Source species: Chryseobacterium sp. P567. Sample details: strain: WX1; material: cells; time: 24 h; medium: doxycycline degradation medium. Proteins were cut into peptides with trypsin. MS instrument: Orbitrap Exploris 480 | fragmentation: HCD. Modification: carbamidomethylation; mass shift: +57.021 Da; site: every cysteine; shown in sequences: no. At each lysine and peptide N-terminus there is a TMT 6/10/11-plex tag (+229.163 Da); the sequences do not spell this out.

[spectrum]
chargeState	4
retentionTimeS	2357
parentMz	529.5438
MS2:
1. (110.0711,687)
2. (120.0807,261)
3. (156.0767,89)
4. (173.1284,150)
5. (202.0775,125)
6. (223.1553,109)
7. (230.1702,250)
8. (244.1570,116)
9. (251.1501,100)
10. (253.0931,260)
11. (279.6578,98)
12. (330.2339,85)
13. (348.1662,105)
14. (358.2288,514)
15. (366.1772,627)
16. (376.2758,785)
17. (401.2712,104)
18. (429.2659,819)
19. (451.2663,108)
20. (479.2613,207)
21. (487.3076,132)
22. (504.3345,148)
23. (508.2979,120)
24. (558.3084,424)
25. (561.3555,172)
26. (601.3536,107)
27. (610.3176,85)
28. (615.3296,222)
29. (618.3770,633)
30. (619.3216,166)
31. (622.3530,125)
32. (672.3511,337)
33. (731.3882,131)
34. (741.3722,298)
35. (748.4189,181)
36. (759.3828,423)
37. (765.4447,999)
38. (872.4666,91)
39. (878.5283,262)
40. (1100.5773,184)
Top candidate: QAEGGSILDHIFGGQK - 99%
Chemical formula: C88[13C]8H153N23[15N]2O28
Intensity explained: 94%
Annotated peaks: {"imm(H)": 110.0711, "imm(F)": 120.0807, "int HI-CO": 223.1553, "tag ion": 230.1702, "y(2)-NH3^2+": 244.1570, "int HI": 251.1501, "int DH": 253.0931, "a(1)": 330.2339, "b(1)": 358.2288, "int LDH": 366.1772, "y(1)": 376.2758, "a(2)": 401.2712, "b(2)": 429.2659, "int ILDH": 479.2613, "y(2)-NH3": 487.3076, "y(2)": 504.3345, "y(7)^2+": 508.2979, "b(3)": 558.3084, "y(3)": 561.3555, "y(4)-NH3": 601.3536, "b(10)-H2O^2+": 610.3176, "b(4)": 615.3296, "y(4)": 618.3770, "b(10)^2+": 619.3216, "y(9)^2+": 622.3530, "b(5)": 672.3511, "a(6)": 731.3882, "b(6)-H2O": 741.3722, "y(5)-NH3": 748.4189, "b(6)": 759.3828, "y(5)": 765.4447, "b(7)": 872.4666, "y(6)": 878.5283, "b(9)": 1100.5773}